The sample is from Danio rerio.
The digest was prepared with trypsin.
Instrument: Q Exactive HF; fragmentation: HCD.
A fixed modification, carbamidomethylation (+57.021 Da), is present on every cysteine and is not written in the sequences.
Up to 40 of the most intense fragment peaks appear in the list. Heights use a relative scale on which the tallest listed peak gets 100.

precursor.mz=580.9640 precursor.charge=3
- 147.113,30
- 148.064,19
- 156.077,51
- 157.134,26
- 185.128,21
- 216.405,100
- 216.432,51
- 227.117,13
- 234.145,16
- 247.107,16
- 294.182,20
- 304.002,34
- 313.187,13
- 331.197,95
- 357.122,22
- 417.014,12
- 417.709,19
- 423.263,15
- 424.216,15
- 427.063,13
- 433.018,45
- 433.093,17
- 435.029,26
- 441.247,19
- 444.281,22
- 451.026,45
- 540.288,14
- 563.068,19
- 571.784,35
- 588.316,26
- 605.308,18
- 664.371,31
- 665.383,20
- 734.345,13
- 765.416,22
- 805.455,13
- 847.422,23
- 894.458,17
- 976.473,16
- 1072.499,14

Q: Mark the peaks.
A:
y1: 147.11
a2: 157.13
b2: 185.13
y2: 234.15
y3-18: 313.19
y3: 331.20
b8^2+: 424.22
y4: 444.28
b6: 605.31
y6: 664.37
y7: 765.42
b8: 847.42
y8: 894.46
b9: 976.47

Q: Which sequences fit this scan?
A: LAPHGELEETGYIPSK (prob. 98%)

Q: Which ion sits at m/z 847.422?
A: m/z: 847.422 | Ion: b8 | Description: the first 8 residues (LAPHGELE), charge 1+

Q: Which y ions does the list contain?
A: y1, y2, y3, y4, y6, y7 and y8.

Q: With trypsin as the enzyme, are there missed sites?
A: No.